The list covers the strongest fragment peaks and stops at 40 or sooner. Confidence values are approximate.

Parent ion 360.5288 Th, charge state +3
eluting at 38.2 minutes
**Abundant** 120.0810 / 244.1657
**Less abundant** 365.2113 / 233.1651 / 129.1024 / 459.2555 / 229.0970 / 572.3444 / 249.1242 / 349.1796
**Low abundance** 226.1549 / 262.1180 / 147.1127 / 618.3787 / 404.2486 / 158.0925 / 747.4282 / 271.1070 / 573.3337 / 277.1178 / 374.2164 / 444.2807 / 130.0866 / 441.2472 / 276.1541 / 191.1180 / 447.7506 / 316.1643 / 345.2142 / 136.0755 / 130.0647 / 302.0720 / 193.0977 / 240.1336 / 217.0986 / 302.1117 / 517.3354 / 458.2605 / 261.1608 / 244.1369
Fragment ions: 120.0810 -> immonium F, 129.1024 -> y(1)-H2O, 130.0866 -> y(1)-NH3, 147.1127 -> y(1), 158.0925 -> a(2), 249.1242 -> int(FE-CO), 276.1541 -> y(2), 277.1178 -> int(FE), 365.2113 -> y(6)-H2O(2+), 374.2164 -> y(6)(2+), 404.2486 -> y(3), 447.7506 -> y(7)(2+), 517.3354 -> y(4), 618.3787 -> y(5), 747.4282 -> y(6)
Peptide: NAFETIKEK [near certain, 99%]
Mods: none
Chemical formula: C48H78N12O16
Calculated monoisotopic mass: 1078.5659 Da
Error: -1.2 ppm
Intensity explained: 50%
Cleavages seen: 7 of 8
Protein match: Enoyl-[acyl-carrier-protein] reductase [NADH] (BSQ49_03645, A0A3Q8C954)
Position in protein: 79-87
Protein's organism: Liquorilactobacillus hordei
Residues whose order the peaks leave open: N1-A2

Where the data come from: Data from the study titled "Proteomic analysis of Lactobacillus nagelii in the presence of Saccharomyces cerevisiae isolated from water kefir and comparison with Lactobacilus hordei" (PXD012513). Proteolytic enzyme: trypsin. Spectra from Q Exactive HF, fragmentation method HCD.